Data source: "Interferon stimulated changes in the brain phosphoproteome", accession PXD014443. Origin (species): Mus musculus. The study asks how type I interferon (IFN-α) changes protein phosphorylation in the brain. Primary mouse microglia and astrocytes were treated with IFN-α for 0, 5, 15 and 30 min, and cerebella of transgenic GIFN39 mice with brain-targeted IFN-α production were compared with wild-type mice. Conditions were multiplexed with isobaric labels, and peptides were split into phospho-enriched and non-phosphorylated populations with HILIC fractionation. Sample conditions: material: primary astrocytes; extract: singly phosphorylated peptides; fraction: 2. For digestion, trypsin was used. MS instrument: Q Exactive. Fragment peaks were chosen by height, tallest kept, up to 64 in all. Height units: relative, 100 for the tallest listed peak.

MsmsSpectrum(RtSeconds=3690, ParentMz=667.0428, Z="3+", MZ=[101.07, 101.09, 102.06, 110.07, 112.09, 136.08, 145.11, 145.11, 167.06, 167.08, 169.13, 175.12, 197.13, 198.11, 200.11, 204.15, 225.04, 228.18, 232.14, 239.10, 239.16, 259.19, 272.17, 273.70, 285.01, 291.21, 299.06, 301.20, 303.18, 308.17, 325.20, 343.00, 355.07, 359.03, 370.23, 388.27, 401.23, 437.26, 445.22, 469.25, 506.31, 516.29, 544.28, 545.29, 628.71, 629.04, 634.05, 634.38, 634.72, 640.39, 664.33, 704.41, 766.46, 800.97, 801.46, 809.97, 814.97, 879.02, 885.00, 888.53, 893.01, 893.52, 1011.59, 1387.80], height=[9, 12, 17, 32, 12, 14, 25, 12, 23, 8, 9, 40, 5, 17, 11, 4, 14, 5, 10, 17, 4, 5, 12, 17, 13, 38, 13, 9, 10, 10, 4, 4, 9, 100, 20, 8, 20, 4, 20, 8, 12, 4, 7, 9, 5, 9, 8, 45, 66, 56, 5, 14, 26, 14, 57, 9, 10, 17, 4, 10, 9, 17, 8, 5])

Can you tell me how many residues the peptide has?
It contains 15 residues.

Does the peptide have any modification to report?
Yes, as follows: an iTRAQ 4-plex tag on the N-terminus, phosphorylation on S2 and an iTRAQ 4-plex tag on K15.

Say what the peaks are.
291.21 y1 +K[+144.1021]; 506.31 y3 +SQ; 704.41 y5 +PT; 801.46 y6 +P; 401.23 y6++; 1011.59 y8 +PL; 766.46 y13++; 664.33 b4; 800.97 y14-H3PO4++; 370.23 b2-H3PO4; 634.38 prec-H3PO4+++; 325.20 internal-PAR; 101.07 imm Q; 112.09 imm R-NH3; 145.11 cleaved tag; 634.72 prec-H3PO4+++ M+1

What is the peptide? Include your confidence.
[+144.1021]-RS[+79.9663]PVPARPLPPTSQK[+144.1021] 99%

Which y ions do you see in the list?
y1, y3, y5, y6, y8 and y13.

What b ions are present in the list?
b4.

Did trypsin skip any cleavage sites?
1 (after R1).